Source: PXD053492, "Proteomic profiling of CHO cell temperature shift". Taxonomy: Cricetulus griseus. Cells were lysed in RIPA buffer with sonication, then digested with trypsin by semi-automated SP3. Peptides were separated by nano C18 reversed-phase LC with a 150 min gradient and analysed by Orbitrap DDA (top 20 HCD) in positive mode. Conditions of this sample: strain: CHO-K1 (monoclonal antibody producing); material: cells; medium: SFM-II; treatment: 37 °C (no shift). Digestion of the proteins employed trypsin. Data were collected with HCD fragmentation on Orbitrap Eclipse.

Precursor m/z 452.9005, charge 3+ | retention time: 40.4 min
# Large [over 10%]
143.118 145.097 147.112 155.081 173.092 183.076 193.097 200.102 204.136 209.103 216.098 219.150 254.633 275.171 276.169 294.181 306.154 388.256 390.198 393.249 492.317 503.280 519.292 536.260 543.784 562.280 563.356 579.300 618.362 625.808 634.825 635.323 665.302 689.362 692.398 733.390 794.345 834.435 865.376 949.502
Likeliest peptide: AQAHGAEEAVVFK - 0.99
Formula: C60H93N17O19; Calculated monoisotopic mass: 1355.6834 Da; Error: -2.7 ppm; Bonds covered: 10 of 12; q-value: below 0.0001; Observed mass: 1355.680 Da; Order taken from the database: A1-Q2, G5-A6
Assignments: 294.18: y2, 147.11: y1, 393.25: y3, 209.10: int AH, 665.30: b7, 563.36: y5, 794.35: b8, 492.32: y4, 949.50: y9, 635.32: y12-NH3 2+ isotope, 634.83: y12-NH3 2+, 543.78: y10 2+, 183.08: b2-NH3, 865.38: b9, 200.10: b2, 579.30: y11 2+, 692.40: y6, 536.26: b6, 276.17: y2-H2O
Apparently also in the isolation window: ATDVMIAGK (2+), giving 173.09: b2, 204.14: y2, 275.17: y3, 388.26: y4, 618.36: y6, 733.39: y7, 834.44: y8